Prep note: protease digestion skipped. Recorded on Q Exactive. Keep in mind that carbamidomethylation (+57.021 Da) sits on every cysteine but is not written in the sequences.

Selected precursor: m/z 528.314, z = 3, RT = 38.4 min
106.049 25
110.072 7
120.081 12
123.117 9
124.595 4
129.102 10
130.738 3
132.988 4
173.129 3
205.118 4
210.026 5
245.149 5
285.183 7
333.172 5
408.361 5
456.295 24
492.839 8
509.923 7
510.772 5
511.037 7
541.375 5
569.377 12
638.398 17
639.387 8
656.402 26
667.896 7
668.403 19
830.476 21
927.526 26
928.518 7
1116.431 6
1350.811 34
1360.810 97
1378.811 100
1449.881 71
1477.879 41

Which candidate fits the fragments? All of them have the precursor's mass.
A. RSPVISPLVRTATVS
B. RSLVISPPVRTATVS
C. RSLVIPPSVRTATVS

Option B, RSLVISPPVRTATVS. How many b and y ions does each candidate match? 5 for A, 10 for B and 7 for C.

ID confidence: 99%
Peak annotations: y1 at 106.049, y2 at 205.118, y8 at 830.476, y9 at 927.526, b4 at 456.295, b5 at 569.377, b6 at 656.402, b12++ at 639.387, b13 at 1378.811, b14 at 1477.879, b6-H2O at 638.398, b13-H2O at 1360.810, a13 at 1350.811, a14 at 1449.881